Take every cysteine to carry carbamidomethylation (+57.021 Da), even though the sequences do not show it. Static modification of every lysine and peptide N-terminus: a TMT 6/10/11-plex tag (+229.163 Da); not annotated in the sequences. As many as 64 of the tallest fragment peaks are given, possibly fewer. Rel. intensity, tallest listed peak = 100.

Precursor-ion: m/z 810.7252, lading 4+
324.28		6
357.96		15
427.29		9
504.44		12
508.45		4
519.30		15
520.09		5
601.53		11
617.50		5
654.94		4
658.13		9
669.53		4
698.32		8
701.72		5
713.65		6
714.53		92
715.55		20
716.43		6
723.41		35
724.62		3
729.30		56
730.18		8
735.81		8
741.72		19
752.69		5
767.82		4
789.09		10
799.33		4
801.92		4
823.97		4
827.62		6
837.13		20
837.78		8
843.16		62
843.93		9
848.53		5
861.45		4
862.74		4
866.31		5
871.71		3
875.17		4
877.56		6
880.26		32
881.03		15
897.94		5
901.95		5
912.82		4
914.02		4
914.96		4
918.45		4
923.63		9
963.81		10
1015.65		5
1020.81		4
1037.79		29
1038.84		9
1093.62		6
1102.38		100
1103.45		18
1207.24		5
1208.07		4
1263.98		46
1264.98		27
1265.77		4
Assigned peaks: 504.44 y2 +QK | 617.50 y3 +L | 714.53 y4 +P | 357.96 y4++ | 827.62 y5 +I | 1037.79 y7 +PL | 519.30 y7++ | 698.32 y8++ +K | 741.72 y9++ +S | 862.74 y11++ +NQ | 963.81 y13++ +SD | 1015.65 b7 | 601.53 b8++ +W | 658.13 b9++ +L | 880.26 b13++ | 1102.38 b15++ +SK | 1207.24 b17++ +PL | 1263.98 b18++ +I | 923.63 b14++ or y6-NH3 | 715.55 y4 isotope | 1038.84 y7 isotope
Best candidate: LQQLTAMWLSDNQSKPLIPLQK
P(correct): 0.99
Other contenders: n/a
Modified residues: only the fixed ones
Monoisotopic mass: 3238.8720 Da
Matched intensity: 52%
From protein: Erbin (ERBIN, Q96RT1)
Position in protein: 390-411
Protein's organism: Homo sapiens
Order not shown by the fragments: L1-M7, S10-D11, N12-Q13, P16-L17, Q21-K22

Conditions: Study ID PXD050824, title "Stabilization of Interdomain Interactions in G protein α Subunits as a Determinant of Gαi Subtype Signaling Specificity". The specimen is from Homo sapiens. The sample was digested using trypsin. Instrument = Orbitrap Fusion; fragmentation = CID. MS2 resolution: low (0.5 m/z tolerance).